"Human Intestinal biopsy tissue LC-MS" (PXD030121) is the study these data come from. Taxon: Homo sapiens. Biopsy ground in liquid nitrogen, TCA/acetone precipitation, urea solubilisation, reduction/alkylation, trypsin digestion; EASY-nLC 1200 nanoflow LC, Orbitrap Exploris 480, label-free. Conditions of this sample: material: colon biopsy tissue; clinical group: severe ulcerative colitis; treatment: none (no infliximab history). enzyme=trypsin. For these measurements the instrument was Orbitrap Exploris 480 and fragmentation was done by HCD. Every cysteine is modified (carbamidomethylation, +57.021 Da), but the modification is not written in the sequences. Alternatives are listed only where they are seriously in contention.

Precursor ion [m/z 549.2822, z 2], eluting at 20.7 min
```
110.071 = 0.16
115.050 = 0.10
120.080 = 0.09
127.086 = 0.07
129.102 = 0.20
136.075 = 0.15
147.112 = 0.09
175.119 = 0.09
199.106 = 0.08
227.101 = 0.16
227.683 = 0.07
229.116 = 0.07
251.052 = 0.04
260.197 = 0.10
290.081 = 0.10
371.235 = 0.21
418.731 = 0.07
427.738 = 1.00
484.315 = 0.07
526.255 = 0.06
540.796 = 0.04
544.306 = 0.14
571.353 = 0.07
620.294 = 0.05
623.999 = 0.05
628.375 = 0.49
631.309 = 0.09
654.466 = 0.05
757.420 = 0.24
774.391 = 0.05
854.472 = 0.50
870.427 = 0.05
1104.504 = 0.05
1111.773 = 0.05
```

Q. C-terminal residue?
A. R (arginine).

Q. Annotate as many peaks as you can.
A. 115.05 b2, 175.12 y1, 199.11 internal EP-CO, 227.10 internal EP, 371.24 y3, 418.73 y8-H2O++, 427.74 y8++, 484.32 y4, 571.35 y5, 628.38 y6, 757.42 y7, 854.47 y8

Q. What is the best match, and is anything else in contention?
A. GGEPEGSLPVR (prob. 99%)

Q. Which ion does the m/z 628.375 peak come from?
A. m/z 628.375, ion y6, the last 6 residues (GSLPVR), charge 1+.

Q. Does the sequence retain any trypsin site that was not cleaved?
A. Count: 0.

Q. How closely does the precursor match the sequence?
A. With a calculated m/z of 549.2829, the error comes to -1.3 ppm.